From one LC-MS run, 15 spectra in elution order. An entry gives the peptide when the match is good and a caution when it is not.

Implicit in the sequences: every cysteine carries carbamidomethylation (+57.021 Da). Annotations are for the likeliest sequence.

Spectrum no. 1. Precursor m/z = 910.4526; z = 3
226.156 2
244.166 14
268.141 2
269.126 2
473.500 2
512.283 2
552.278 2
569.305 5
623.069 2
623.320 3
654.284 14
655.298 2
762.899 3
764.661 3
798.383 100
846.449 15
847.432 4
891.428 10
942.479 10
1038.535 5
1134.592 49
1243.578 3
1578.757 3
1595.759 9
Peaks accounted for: 226.16 [y2-H2O] | 244.17 [y2] | 268.14 [b2] | 269.13 [int PGN] | 512.28 [y5] | 552.28 [y6-NH3] | 569.31 [y6] | 623.32 [y7-NH3] | 654.28 [b5] | 798.38 [b14²⁺] | 1038.54 [y22²⁺] | 1134.59 [y13] | 1595.76 [b14]
Proposed sequence: Q[Ammonia-loss]RQEEPPPGPQRPDPPASAAAGPGNPK
Confidence: very low, 25%
Not ruled out: QRQ[Ammonia-loss]EEPPPGPQRPDPPASAAAGPGNPK, very low, 10%
These differ only in where the modification sits.

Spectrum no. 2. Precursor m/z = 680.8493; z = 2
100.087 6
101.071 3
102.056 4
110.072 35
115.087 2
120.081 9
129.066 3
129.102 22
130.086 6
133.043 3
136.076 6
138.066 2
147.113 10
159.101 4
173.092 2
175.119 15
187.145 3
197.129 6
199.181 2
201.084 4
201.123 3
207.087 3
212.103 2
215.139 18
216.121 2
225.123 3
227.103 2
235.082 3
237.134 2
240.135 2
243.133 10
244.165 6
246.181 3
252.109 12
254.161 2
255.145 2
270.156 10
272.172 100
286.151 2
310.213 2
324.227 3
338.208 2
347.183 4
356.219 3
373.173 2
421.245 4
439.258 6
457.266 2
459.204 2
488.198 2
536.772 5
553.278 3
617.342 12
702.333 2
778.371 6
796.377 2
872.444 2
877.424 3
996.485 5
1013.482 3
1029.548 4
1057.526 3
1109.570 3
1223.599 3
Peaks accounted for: 102.06 [Imm-E] | 175.12 [y1] | 201.12 [b2] | 286.15 [y2-H2O] | 459.20 [b4] | 702.33 [b6] | 1029.55 [a9] | 1057.53 [b9]
Proposed sequence: TVEEKN[Deamidated]LEIER
Confidence: very low, 35%
Not ruled out: -

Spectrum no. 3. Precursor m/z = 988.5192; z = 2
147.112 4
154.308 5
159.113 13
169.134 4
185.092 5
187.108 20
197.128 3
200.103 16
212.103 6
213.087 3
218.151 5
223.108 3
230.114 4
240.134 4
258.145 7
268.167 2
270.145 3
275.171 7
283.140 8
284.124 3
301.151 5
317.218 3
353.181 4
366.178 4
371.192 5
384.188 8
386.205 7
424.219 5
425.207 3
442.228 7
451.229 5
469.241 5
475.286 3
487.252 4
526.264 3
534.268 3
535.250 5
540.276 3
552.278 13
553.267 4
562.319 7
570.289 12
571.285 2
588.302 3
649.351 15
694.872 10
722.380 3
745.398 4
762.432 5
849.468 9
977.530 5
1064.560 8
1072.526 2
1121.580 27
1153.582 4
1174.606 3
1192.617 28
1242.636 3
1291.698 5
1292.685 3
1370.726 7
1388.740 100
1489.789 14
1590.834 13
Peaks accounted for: 147.11 [y1] | 159.11 [a2] | 169.13 [int PV-CO] | 187.11 [b2] | 197.13 [int PV] | 200.10 [int AQ] | 212.10 [int QT-H2O] | 218.15 [y2] | 230.11 [int QT] | 240.13 [b3-H2O] | 258.15 [b3] | 268.17 [int PVA] | 283.14 [int AQT-H2O] | 301.15 [int AQT] | 317.22 [y3] | 386.21 [b4] | 469.24 [b5-H2O] | 475.29 [y5] | 487.25 [b5] | 540.28 [int PVAGSQ] | 562.32 [y6] | 570.29 [b6-H2O] | 588.30 [b6] | 649.35 [y7] | 694.87 [y15²⁺] | 745.40 [y16²⁺] | 762.43 [y8] | 849.47 [y9] | 977.53 [y10] | 1064.56 [y11] | 1121.58 [y12] | 1174.61 [y13-H2O] | 1192.62 [y13] | 1291.70 [y14] | 1370.73 [y15-H2O] | 1388.74 [y15] | 1489.79 [y16] | 1590.83 [y17]
Proposed sequence: SVAQTTPVAGSQSLSSGTVAK
Confidence: medium, 75%
Not ruled out: -

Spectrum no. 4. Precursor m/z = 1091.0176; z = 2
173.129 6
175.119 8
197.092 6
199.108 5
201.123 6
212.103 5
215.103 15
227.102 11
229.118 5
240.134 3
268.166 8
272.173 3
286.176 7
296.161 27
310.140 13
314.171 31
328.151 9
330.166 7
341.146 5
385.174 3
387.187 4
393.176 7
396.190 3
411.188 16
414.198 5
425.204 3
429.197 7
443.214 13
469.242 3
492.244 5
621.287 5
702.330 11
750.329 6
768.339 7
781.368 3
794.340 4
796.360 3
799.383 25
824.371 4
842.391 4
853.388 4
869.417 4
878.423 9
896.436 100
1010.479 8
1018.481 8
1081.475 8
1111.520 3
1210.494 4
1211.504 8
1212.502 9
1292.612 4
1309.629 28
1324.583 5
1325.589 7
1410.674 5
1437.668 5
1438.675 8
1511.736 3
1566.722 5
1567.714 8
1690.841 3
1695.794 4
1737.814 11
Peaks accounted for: 175.12 [y1] | 794.34 [y7] | 1081.48 [y10] | 1210.49 [y11] | 1211.50 [y11 iso1] | 1212.50 [y11 iso2]
Proposed sequence: GSPNEKELIESAEGICSSDR as its M+3 isotope
Confidence: low, 50%
Not ruled out: SGTFCAISIVCEM[Oxidation]LRHQR, very low, 15%
The evidence is split between these peptides.

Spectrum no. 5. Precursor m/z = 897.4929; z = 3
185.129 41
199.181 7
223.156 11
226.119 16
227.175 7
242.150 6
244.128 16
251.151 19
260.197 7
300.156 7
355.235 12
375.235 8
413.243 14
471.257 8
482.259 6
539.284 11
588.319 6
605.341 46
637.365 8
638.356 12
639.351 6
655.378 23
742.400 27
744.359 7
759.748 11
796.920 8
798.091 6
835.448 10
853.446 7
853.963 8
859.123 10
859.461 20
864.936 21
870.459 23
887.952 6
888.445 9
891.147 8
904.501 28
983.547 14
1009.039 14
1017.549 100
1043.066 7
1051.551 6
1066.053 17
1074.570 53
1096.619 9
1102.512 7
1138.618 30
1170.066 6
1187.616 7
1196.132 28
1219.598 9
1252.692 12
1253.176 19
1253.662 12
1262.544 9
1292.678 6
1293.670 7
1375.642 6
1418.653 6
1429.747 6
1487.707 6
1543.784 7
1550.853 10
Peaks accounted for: 185.13 [b2] | 199.18 [int LL-CO] | 227.18 [int LL] | 242.15 [int QL] | 244.13 [int DK] | 300.16 [int ALD] | 355.24 [int QLL] | 413.24 [b4] | 471.26 [int LDKN] | 588.32 [y5-NH3] | 605.34 [y5] | 637.37 [b6-H2O] | 638.36 [b6-NH3] | 655.38 [b6] | 742.40 [y6] | 796.92 [b15²⁺] | 835.45 [y22³⁺] | 870.46 [y7] | 891.15 [p-NH3³⁺] | 904.50 [y16²⁺] | 983.55 [y8] | 1009.04 [y18-NH3²⁺] | 1017.55 [y18²⁺] | 1066.05 [y19-NH3²⁺] | 1074.57 [y19²⁺] | 1096.62 [y9] | 1138.62 [b10] | 1187.62 [y21-NH3²⁺] | 1196.13 [y21²⁺] | 1550.85 [y14]
Proposed sequence: IALDKNPETRPSAAQLLQHPFVSR as its M+2 isotope
Confidence: high, 99%
Not ruled out: -

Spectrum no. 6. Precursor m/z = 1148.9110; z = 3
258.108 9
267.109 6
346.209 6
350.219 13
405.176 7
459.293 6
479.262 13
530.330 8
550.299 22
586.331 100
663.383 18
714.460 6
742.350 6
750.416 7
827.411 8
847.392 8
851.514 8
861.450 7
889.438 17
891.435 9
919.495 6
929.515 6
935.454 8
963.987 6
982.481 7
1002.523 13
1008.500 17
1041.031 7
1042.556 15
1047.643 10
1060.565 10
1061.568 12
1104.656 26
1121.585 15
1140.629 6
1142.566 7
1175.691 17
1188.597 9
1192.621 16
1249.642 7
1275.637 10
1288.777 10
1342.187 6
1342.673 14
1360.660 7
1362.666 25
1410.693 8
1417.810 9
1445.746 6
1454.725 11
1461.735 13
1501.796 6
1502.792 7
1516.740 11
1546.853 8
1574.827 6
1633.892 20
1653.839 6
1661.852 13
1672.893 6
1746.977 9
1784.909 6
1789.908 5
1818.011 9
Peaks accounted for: 258.11 [b3-H2O] | 405.18 [b4-H2O] | 586.33 [y5] | 742.35 [b7-H2O] | 827.41 [b16²⁺] | 847.39 [b8] | 889.44 [y8] | 891.44 [b17²⁺] | 963.99 [y17²⁺] | 982.48 [b19-H2O²⁺] | 1002.52 [y9] | 1041.03 [b20²⁺] | 1142.57 [p-NH3³⁺] | 1188.60 [y10] | 1275.64 [y11] | 1342.19 [y25²⁺] | 1360.66 [b13] | 1362.67 [y12] | 1410.69 [y26²⁺] | 1461.74 [y13] | 1516.74 [b15] | 1574.83 [y14] | 1661.85 [y15] | 1789.91 [y16]
Proposed sequence: SSTFLSHSLSNQAGVHQSLVSSWLSTDPAKDR as its M+2 isotope
Confidence: fairly high, 90%
Not ruled out: -

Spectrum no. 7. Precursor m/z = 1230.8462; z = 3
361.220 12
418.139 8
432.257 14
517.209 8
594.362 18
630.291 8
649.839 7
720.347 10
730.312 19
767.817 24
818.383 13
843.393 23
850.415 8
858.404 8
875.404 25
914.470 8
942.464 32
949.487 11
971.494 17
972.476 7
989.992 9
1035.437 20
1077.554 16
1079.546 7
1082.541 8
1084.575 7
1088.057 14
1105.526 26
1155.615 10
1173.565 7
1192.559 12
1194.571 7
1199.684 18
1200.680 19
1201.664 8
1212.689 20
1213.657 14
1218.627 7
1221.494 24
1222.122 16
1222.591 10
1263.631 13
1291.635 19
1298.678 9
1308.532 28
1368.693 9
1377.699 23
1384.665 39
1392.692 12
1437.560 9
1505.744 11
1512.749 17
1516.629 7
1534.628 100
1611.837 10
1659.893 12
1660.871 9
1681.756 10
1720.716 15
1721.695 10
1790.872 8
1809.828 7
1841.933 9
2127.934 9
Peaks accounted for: 361.22 [y3] | 418.14 [int CEQ] | 432.26 [y4] | 730.31 [b7] | 767.82 [y14²⁺] | 818.38 [y7] | 843.39 [b8] | 875.40 [y8] | 914.47 [a9] | 942.46 [b9] | 1035.44 [y9] | 1105.53 [b10] | 1192.56 [b11] | 1221.49 [y11] | 1263.63 [a12] | 1291.64 [b12] | 1308.53 [y12] | 1516.63 [y14-H2O] | 1534.63 [y14] | 1681.76 [b15] | 1720.72 [y15]
Proposed sequence: DTGGRQDIVYSVTCEQCWPESGECGPCEASVR as its M+1 isotope
Confidence: medium, 65%
Not ruled out: DTGGRQDIVYSVTCEQ[Deamidated]CWPESGECGPCEASVR, very low, 30%
Deamidation and a 13C precursor both add about 1 Da.

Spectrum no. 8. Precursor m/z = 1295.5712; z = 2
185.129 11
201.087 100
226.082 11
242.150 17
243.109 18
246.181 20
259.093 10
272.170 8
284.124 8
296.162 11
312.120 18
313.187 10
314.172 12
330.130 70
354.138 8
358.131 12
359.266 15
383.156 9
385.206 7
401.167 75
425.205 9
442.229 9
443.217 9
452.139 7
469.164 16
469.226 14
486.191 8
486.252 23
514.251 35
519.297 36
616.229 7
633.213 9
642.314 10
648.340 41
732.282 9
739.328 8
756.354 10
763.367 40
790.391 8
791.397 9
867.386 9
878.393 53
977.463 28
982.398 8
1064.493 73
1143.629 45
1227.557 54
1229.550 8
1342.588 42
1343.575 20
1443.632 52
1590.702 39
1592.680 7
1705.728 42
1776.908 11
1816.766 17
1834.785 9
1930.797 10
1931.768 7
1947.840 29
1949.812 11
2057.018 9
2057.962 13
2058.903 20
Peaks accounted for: 185.13 [int AL] | 201.09 [b2] | 242.15 [int LQ] | 243.11 [int QN] | 246.18 [y2] | 259.09 [int EE] | 296.16 [int EAL-H2O] | 312.12 [b3-H2O] | 313.19 [int ALQ] | 314.17 [int EAL] | 330.13 [b3] | 359.27 [y3] | 383.16 [b4-H2O] | 401.17 [b4] | 442.23 [int EALQ] | 443.22 [int EEAL] | 514.25 [b5] | 519.30 [y4] | 642.31 [b6] | 648.34 [y5] | 739.33 [b7-NH3] | 756.35 [b7] | 763.37 [y6] | 867.39 [b8-NH3] | 878.39 [y7] | 977.46 [y8] | 1064.49 [y9] | 1227.56 [y10] | 1229.55 [b11-H2O] | 1342.59 [y11] | 1443.63 [y12] | 1590.70 [y13] | 1705.73 [y14] | 1816.77 [y15-NH3] | 1930.80 [y16-NH3] | 1947.84 [y16]
Proposed sequence: AEEALQNQDFTDYSVDDECLVK as its M+1 isotope
Confidence: high, 99%
Not ruled out: -

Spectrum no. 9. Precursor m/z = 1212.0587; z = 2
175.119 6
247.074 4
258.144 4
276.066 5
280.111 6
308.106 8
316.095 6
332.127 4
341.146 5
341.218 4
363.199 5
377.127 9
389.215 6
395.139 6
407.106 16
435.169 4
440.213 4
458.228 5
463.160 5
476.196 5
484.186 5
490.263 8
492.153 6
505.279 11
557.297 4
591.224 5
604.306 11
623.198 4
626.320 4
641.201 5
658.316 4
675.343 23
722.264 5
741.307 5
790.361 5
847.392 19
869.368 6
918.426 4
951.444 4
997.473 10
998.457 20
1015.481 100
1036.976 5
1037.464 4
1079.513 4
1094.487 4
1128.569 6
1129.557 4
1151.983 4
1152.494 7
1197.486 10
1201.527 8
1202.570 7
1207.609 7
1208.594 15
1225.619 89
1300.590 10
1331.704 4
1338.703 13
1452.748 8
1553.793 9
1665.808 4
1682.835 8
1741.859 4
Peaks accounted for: 247.07 [b2] | 258.14 [y2-NH3] | 276.07 [int DC] | 280.11 [int CF-CO] | 308.11 [int CF] | 341.15 [int PAGD] | 377.13 [int CFS-H2O] | 389.22 [y3] | 395.14 [int CFS] | 407.11 [b3] | 458.23 [int ETNL] | 490.26 [y4] | 604.31 [y5] | 623.20 [b5-H2O] | 641.20 [b5] | 658.32 [y6-NH3] | 675.34 [y6] | 722.26 [b6-H2O] | 847.39 [y8] | 918.43 [y9] | 997.47 [y10-H2O] | 998.46 [y10-NH3] | 1015.48 [y10] | 1079.51 [y20-H2O²⁺] | 1128.57 [y11] | 1197.49 [b10] | 1207.61 [y12-H2O] | 1208.59 [y12-NH3] | 1225.62 [y12] | 1338.70 [y13] | 1452.75 [y14] | 1553.79 [y15] | 1665.81 [y16-NH3] | 1682.84 [y16]
Proposed sequence: MDCFSVETNLPLPAGDANTNQK as its M+1 isotope
Confidence: high, 99%
Not ruled out: -

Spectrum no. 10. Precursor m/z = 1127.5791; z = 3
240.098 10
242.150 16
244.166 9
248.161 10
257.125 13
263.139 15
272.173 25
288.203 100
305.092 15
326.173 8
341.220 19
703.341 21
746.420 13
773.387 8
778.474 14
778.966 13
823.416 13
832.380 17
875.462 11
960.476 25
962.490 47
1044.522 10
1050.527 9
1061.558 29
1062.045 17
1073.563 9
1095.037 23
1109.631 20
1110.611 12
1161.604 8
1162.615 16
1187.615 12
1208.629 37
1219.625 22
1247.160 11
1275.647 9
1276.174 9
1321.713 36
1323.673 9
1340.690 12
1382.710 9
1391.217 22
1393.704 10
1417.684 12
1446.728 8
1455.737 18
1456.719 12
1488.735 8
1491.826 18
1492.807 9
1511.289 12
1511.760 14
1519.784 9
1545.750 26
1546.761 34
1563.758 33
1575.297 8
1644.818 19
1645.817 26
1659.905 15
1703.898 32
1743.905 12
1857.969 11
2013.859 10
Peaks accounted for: 288.20 [y2] | 341.22 [b3] | 703.34 [y6] | 773.39 [y14²⁺] | 832.38 [y7] | 960.48 [y8] | 1062.05 [y19²⁺] | 1073.56 [y9] | 1187.62 [y10] | 1219.63 [y22²⁺] | 1276.17 [y23²⁺] | 1340.69 [y24²⁺] | 1382.71 [y25-NH3²⁺] | 1391.22 [y25²⁺] | 1393.70 [b12] | 1417.68 [y12] | 1446.73 [y26-H2O²⁺] | 1455.74 [y26²⁺] | 1488.74 [y13] | 1545.75 [y14] | 1546.76 [y14 iso1] | 1575.30 [y28-NH3²⁺] | 1644.82 [y15] | 1645.82 [y15 iso1] | 1743.91 [y16]
Proposed sequence: VLQQETEIDSIHQ[Deamidated]LVVGATENIKEGNEDIR as its M+2 isotope
Confidence: medium, 80%
Not ruled out: VLQQETEIDSIHQLVVGATENIKEGNEDIR as its M+3 isotope, very low, 5%
Deamidation and a 13C precursor both add about 1 Da.

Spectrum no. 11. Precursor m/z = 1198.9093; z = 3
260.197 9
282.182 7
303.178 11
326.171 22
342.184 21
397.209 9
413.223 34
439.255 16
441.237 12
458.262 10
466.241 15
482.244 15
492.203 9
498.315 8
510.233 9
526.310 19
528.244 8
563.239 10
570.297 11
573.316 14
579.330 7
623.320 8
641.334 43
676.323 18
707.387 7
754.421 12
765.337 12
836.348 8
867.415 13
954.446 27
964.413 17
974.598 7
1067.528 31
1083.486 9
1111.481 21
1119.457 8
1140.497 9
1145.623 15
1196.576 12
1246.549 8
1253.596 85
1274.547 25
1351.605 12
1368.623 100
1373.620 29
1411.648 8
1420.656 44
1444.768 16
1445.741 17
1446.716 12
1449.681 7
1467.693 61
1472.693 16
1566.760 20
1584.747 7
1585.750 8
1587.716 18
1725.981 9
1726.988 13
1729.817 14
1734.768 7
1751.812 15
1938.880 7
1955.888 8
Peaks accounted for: 282.18 [int ALP] | 303.18 [y2] | 326.17 [b3] | 342.18 [int PLM] | 413.22 [int PLMA] | 439.26 [b4] | 466.24 [y3] | 492.20 [int PPCH] | 526.31 [int PLMAL] | 563.24 [int PPCHA] | 570.30 [b5] | 579.33 [y4] | 641.33 [b6] | 676.32 [int PPCHAL] | 707.39 [y5] | 754.42 [b7] | 867.42 [y6] | 954.45 [y7] | 1067.53 [y8] | 1196.58 [y9] | 1253.60 [y10] | 1351.61 [y11-NH3] | 1368.62 [y11] | 1411.65 [y23-H2O²⁺] | 1420.66 [y23²⁺] | 1449.68 [y12-H2O] | 1467.69 [y12] | 1566.76 [y13] | 1729.82 [y14]
Proposed sequence: DLPLMALPPCHALCQFYVVN[Deamidated]GELSCQLYQR as its M+1 isotope
Confidence: fairly high, 90%
Not ruled out: -

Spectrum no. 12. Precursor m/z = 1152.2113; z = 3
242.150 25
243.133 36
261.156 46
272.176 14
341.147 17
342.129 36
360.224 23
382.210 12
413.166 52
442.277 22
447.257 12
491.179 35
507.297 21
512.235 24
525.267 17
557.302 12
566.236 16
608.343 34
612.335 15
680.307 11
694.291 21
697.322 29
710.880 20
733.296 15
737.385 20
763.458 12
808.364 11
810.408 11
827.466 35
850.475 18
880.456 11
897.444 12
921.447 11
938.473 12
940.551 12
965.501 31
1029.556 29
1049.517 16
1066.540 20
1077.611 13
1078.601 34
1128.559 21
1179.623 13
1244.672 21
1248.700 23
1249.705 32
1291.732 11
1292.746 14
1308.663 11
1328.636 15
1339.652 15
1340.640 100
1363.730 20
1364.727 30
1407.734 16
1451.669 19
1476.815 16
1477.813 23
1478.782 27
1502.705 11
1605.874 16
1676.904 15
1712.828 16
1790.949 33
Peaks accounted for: 243.13 [b2] | 261.16 [y2] | 341.15 [int DQP] | 360.22 [y3] | 491.18 [int PDYD] | 507.30 [y4] | 608.34 [y5] | 612.34 [b5] | 737.39 [y6] | 850.48 [y7] | 880.46 [b8] | 965.50 [y8] | 1049.52 [b9-NH3] | 1066.54 [b9] | 1128.56 [y9] | 1179.62 [b10] | 1308.66 [b11] | 1340.64 [y11] | 1451.67 [y12-NH3]
Proposed sequence: EIIQQGPNWLELSEMTDQPDYDLETFVNK as its M+2 isotope
Confidence: fairly high, 90%
Not ruled out: EIIQQGPNWLELSEMTDQ[Deamidated]PDYDLETFVNK as its M+1 isotope, very low, 10%
Deamidation and a 13C precursor both add about 1 Da.

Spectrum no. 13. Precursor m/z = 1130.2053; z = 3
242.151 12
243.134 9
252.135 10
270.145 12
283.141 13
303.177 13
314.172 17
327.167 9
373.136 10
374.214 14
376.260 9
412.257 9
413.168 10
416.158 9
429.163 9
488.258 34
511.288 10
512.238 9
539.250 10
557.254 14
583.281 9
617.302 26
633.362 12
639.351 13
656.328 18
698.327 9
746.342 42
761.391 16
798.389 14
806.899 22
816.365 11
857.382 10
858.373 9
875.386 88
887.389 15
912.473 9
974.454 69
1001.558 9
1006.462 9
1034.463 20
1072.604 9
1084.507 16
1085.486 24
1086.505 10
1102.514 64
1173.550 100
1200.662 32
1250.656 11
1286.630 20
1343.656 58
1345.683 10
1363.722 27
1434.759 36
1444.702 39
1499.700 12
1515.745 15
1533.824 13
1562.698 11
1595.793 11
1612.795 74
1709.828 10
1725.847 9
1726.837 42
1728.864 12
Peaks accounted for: 242.15 [int GLA] | 243.13 [int LE] | 252.14 [int PAT-H2O] | 270.15 [int PAT] | 283.14 [int NPA] | 303.18 [y2] | 314.17 [b3] | 327.17 [int PATG] | 373.14 [int EEN] | 374.21 [y3] | 412.26 [int LAQV] | 416.16 [int WDN] | 488.26 [y4] | 511.29 [int PATGLA] | 539.25 [b6-H2O] | 557.25 [b6] | 617.30 [y5] | 656.33 [b7] | 746.34 [y6] | 798.39 [y15-NH3²⁺] | 806.90 [y15²⁺] | 816.37 [b8] | 857.38 [y7-H2O] | 875.39 [y7] | 887.39 [b9] | 974.45 [y8] | 1006.46 [a10] | 1034.46 [b10] | 1084.51 [y9-H2O] | 1085.49 [y9-NH3] | 1102.51 [y9] | 1173.55 [y10] | 1286.63 [y11] | 1343.66 [y12] | 1444.70 [y13] | 1515.75 [y14] | 1562.70 [b14] | 1612.80 [y15] | 1726.84 [y16]
Proposed sequence: ALEAGDVCAFWDNLVNPATGLAQVEEENAQR as its M+1 isotope
Confidence: high, 99%
Not ruled out: -

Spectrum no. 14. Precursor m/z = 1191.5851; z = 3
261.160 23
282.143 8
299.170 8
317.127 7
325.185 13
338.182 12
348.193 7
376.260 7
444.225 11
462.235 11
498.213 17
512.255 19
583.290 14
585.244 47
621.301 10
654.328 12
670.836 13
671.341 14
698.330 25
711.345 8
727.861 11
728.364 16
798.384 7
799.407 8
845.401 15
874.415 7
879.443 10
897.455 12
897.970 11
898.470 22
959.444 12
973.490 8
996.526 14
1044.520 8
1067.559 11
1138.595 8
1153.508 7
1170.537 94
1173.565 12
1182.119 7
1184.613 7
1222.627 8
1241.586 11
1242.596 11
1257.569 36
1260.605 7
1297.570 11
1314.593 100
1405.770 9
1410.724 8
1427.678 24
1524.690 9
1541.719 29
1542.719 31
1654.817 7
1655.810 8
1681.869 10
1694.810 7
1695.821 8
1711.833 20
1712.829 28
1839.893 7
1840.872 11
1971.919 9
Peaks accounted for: 261.16 [b2] | 282.14 [int PPS] | 299.17 [int QGL] | 317.13 [int MQG] | 338.18 [y2] | 348.19 [b3] | 444.23 [b4-H2O] | 462.24 [b4] | 498.21 [y3] | 512.26 [int PPSMV] | 583.29 [int PPSMVA] | 585.24 [y4] | 698.33 [y5] | 845.40 [y6] | 874.42 [b8] | 959.44 [y7] | 973.49 [b9] | 1044.52 [b10] | 1153.51 [y9-NH3] | 1170.54 [y9] | 1241.59 [b13-H2O] | 1242.60 [b13-NH3] | 1257.57 [y10] | 1297.57 [y11-NH3] | 1314.59 [y11] | 1427.68 [y12] | 1524.69 [y13-NH3] | 1541.72 [y13] | 1542.72 [y13 iso1] | 1654.82 [y14] | 1655.81 [y14 iso1] | 1694.81 [y15-NH3] | 1695.82 [y15-NH3 iso1] | 1711.83 [y15] | 1712.83 [y15 iso1] | 1839.89 [y16]
Proposed sequence: FISNPPSMVAAGSVVAAMQGLNLGSPNNFLSCYR as its M+3 isotope
Confidence: medium, 80%
Not ruled out: FISNPPSMVAAGSVVAAMQ[Deamidated]GLNLGSPNNFLSCYR as its M+2 isotope, very low, 15%
Deamidation and a 13C precursor both add about 1 Da.

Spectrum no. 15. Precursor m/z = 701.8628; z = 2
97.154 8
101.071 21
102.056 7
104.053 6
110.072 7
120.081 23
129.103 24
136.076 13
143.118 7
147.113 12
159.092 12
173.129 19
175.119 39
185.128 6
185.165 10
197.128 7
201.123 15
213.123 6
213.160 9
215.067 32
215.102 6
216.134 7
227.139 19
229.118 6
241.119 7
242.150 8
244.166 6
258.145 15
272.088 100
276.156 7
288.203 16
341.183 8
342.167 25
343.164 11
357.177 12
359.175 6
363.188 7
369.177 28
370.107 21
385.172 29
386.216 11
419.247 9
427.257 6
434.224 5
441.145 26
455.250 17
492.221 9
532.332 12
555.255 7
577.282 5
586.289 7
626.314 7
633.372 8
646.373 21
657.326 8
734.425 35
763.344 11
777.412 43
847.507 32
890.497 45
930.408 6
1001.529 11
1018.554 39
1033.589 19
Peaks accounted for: 101.07 [Imm-Q] | 102.06 [Imm-E] | 104.05 [Imm-M] | 175.12 [y1] | 215.07 [b2] | 272.09 [b3] | 288.20 [y2] | 357.18 [a4] | 359.18 [int LMN] | 385.17 [b4] | 419.25 [y3] | 532.33 [y4] | 626.31 [b6] | 646.37 [y5] | 777.41 [y6] | 890.50 [y7] | 1001.53 [y8-NH3] | 1018.55 [y8]
Proposed sequence: [Formyl]-GEGLQLMNLMLR
Confidence: fairly high, 90%
Not ruled out: -

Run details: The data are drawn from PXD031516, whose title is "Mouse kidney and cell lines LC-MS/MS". Sample from Mus musculus. The study characterises ZNG1 (a COG0523 GTPase) as a zinc metallochaperone that activates the zinc metalloprotease METAP1 and regulates cellular zinc homeostasis. Mouse tissues from wild-type and Zng1 knockout mice, some fed a low-zinc diet, were analysed by shotgun and targeted or data-independent proteomics. Only a single wild-type run is deposited here. Recorded for this sample: genotype: wild type. The proteins were cleaved with trypsin. MS2 fragmentation method: HCD.